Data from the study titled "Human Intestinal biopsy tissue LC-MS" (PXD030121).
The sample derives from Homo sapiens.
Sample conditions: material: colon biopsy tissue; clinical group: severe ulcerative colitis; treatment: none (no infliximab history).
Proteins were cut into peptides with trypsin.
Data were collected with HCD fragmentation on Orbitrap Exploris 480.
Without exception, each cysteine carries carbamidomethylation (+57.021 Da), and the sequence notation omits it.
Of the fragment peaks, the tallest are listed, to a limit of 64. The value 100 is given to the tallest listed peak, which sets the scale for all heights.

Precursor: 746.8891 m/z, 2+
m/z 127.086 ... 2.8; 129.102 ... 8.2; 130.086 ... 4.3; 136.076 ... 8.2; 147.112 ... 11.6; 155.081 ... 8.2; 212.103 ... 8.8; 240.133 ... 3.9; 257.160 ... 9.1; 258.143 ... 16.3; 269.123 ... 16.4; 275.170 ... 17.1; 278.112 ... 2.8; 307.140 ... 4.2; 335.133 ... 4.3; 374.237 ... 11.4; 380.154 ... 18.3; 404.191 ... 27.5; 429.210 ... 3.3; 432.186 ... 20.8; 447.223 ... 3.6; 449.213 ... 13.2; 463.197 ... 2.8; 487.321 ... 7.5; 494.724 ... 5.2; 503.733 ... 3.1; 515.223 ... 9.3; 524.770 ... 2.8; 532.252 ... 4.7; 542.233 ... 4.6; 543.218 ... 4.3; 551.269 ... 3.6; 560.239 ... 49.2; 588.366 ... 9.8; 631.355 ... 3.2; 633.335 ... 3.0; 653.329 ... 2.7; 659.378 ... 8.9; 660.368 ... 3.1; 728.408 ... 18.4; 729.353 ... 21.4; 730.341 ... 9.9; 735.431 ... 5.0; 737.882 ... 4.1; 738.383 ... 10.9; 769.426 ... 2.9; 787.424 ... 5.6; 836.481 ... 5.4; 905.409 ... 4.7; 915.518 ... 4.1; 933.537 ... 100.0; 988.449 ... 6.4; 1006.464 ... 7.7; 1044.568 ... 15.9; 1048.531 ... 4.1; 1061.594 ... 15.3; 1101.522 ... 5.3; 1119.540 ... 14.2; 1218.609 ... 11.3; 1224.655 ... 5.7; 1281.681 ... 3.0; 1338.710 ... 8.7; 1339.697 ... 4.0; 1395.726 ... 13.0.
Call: PGGGYQPTFTLVQK [99%]
PTMs: none
Formula: C69H105N17O20
Matched intensity: 78%
Backbone bonds with an ion: 13 of 13
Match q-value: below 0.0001
Protein match: Glutathione peroxidase 2 (GPX2, P18283)
Taxon: Homo sapiens
Residues the ladder does not order: none
Peaks accounted for:
127.086 a2
129.102 y1-H2O
130.086 y1-NH3
136.076 Imm-Y
147.112 y1
155.081 b2
212.103 b3
257.160 y2-H2O
258.143 y2-NH3
269.123 b4
275.170 y2
278.112 GGY internal
335.133 GGGY internal
374.237 y3
404.191 a5
432.186 b5
447.223 PTFT internal
487.321 y4
532.252 a6
542.233 b6-H2O
543.218 b6-NH3
560.239 b6
588.366 y5
659.378 PTFTLV internal
735.431 y6
737.882 precursor-H2O++
738.383 precursor-NH3++
836.481 y7
905.409 b9
915.518 y8-H2O
933.537 y8
988.449 b10-H2O
1006.464 b10
1044.568 y9-NH3
1061.594 y9
1101.522 b11-H2O
1119.540 b11
1218.609 b12
1224.655 y10
1281.681 y11
1338.710 y12
1395.726 y13